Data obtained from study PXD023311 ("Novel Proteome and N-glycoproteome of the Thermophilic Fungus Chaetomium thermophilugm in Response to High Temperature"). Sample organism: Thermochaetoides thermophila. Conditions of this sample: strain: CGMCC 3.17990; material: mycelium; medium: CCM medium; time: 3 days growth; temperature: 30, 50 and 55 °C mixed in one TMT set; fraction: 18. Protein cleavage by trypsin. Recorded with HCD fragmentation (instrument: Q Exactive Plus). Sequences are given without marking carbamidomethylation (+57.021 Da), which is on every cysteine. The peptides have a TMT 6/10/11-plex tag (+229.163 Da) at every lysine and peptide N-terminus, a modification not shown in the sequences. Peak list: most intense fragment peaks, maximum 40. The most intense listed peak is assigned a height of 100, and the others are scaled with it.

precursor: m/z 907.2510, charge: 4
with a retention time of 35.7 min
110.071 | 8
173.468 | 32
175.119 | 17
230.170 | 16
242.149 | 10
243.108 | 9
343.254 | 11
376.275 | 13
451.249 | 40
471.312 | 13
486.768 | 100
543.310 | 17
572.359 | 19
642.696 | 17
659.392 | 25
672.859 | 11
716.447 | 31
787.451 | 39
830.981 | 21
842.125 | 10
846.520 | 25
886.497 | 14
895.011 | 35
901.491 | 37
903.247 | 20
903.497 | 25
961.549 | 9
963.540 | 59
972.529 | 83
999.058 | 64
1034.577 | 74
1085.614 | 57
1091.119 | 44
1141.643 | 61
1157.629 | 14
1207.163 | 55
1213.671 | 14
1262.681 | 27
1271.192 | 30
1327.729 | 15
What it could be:
  IQTSQNALQMTLAAHQNDLKDIINAFIR (99%)
Mods: only the fixed ones
Elemental formula: C153[13C]8H267N43[15N]2O47S
Theoretical neutral mass: 3624.9816 Da
Precursor mass error: -1.8 ppm
Backbone bonds with an ion: 20 of 27
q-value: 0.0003
Protein match: Putative ubiquitin fusion degradation protein (CTHT_0001560, G0RZ35)
Residues: 391-418
Species: Chaetomium thermophilum
Neutral mass: 3624.975 Da
Residues the ladder does not order: N17-D18, L19-K20, I22-I27
Identified fragments: {"immonium H": 110.071, "y1": 175.119, "whole tag": 230.170, "int. LQ": 242.149, "int. QN": 243.108, "b1": 343.254, "b2": 471.312, "b3": 572.359, "y14^3+": 642.696, "b4": 659.392, "y10^2+": 716.447, "b5": 787.451, "y12^2+": 830.981, "y7": 846.520, "y13-NH3^2+": 886.497, "y13^2+": 895.011, "b6": 901.491, "y8": 961.549, "y14^2+": 963.540, "b7": 972.529, "y15^2+": 999.058, "y16^2+": 1034.577, "b8": 1085.614, "y17^2+": 1091.119, "y18^2+": 1141.643, "y19^2+": 1207.163, "b9": 1213.671, "y20-NH3^2+": 1262.681, "y20^2+": 1271.192, "y21^2+": 1327.729}